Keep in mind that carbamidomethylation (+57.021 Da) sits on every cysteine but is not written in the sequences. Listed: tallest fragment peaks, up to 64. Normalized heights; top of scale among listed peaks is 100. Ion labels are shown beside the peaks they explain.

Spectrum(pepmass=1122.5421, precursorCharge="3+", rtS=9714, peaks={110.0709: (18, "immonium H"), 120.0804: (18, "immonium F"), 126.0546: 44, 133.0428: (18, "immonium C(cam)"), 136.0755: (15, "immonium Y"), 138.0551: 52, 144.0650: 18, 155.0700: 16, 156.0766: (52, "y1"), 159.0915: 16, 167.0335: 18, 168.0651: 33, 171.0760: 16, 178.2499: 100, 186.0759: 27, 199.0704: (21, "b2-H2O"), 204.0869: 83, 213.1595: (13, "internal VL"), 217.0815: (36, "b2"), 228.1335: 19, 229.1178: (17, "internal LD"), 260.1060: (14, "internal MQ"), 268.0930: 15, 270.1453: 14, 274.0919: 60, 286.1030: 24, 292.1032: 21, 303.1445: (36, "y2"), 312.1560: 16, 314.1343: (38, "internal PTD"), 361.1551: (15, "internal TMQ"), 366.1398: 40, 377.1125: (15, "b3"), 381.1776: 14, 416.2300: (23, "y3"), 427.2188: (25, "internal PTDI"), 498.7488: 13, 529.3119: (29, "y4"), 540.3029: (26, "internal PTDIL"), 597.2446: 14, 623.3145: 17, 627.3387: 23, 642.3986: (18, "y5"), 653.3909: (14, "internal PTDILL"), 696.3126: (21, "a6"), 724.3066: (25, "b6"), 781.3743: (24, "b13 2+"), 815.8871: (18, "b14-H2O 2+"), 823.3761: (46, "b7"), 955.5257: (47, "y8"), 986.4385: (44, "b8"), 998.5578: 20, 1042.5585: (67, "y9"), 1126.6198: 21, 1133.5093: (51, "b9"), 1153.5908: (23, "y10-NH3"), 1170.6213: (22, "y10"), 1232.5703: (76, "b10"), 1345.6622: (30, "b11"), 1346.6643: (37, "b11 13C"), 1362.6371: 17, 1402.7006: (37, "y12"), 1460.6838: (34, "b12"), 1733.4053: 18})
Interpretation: TDCPIHVYFVLDTSESVTMQSPTDILLFH [0.99]
Formula: C151H229N35O48S2
Monoisotopic mass: 3364.5996 Da
Share of listed intensity explained: 57%
Bonds covered: 19 of 28
Protein match: Collagen alpha-2(VI) chain (COL6A2, P12110)
Protein positions: 41-69
Taxon: Homo sapiens
Measured neutral mass: 3364.604 Da
Order not fixed by the main ion series: T1-D2, P4-H6, S14-V17, T18-M19, P22-D24

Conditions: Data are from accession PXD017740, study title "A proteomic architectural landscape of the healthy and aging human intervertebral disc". Source organism: Homo sapiens. Experimental condition: material: intervertebral disc; extract: 4M guanidine hydrochloride extract, tryptic peptides; fraction: high pH reversed-phase fraction 2. The enzyme used for digestion was trypsin. Instrument and fragmentation method: Orbitrap Fusion Lumos, HCD.